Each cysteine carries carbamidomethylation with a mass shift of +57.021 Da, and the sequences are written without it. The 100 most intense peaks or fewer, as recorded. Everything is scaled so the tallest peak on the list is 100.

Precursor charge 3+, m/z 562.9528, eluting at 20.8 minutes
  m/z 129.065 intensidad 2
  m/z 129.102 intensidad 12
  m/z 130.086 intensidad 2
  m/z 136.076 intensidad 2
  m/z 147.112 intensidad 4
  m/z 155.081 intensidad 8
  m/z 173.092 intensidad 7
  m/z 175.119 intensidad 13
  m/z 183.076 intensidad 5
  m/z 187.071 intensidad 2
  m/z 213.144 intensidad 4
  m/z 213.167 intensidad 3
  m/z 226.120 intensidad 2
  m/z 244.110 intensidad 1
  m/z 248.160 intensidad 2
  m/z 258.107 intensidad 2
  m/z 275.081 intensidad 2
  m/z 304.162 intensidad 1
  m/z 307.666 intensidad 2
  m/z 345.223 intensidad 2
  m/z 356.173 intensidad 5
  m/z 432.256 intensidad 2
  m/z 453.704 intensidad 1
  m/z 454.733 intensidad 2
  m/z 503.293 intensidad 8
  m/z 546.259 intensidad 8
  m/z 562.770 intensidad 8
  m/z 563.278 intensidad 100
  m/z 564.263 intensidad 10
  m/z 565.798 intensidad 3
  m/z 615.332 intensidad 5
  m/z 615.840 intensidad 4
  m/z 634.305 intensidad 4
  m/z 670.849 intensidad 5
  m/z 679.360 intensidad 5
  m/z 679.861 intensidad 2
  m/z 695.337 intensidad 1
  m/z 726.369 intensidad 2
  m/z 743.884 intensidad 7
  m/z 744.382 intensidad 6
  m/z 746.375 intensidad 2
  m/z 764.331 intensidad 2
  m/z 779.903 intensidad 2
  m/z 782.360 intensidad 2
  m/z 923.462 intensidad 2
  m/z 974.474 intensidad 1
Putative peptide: EAEQVRLDNEAKER - confident
Formula: C68H115N23O27
Mass error: +2.0 ppm
Intensity explained: 28%
Cleavages seen: 9 of 13
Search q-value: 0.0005
Stretches of unproven order: E1-A2, R6-D8, N9-E10
Fragment annotation: 173.092: a2; 175.119: y1; 183.076: b2-H2O; 258.107: int(EQ); 304.162: y2; 307.666: y5-H2O 2+; 432.256: y3; 503.293: y4; 565.798: y9 2+; 615.332: y10 2+; 670.849: y11-NH3 2+; 679.360: y11 2+; 679.861: y11 2+ M+1; 695.337: b6-H2O; 743.884: y12 2+; 744.382: y12 2+ M+1; 746.375: y6; 923.462: b8-H2O

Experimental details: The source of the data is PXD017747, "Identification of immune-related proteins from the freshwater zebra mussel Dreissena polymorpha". Sample source (organism): Dreissena polymorpha. Digest: trypsin. Acquisition instrument: Q Exactive HF.